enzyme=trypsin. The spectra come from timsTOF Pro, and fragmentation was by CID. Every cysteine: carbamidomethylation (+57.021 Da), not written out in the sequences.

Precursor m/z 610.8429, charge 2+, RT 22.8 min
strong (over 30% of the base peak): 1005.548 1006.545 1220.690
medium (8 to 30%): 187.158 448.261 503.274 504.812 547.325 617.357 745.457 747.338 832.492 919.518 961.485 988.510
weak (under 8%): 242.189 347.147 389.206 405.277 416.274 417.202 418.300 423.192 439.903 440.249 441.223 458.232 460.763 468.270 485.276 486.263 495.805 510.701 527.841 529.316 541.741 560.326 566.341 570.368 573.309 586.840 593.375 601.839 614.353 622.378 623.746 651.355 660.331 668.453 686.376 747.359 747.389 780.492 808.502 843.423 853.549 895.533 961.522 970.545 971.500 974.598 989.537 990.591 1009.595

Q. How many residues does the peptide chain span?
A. 11 residues in total.

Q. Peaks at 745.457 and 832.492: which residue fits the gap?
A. Spacing 87.035 -> serine (S), residue mass 87.032.

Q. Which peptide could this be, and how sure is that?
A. TLSSSKIEDLK
Certainty: almost certain

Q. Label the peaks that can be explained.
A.
y2-H2O+ 242.189
b4+ 389.206
b5-H2O+ 458.232
y4-H2O+ 486.263
y10++ 560.326
p-H2O++ 601.839
y5+ 617.357
y6+ 745.457
y7+ 832.492
y8+ 919.518
b9+ 961.485
y9-NH3+ 989.537
y9+ 1006.545
p+ 1220.690

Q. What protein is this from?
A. Pectinesterase 1 (PME1, Q43867), residues 168 to 178 (shared; other genes: 1).

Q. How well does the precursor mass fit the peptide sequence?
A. Theoretical m/z 610.8403; mass error +4.3 ppm.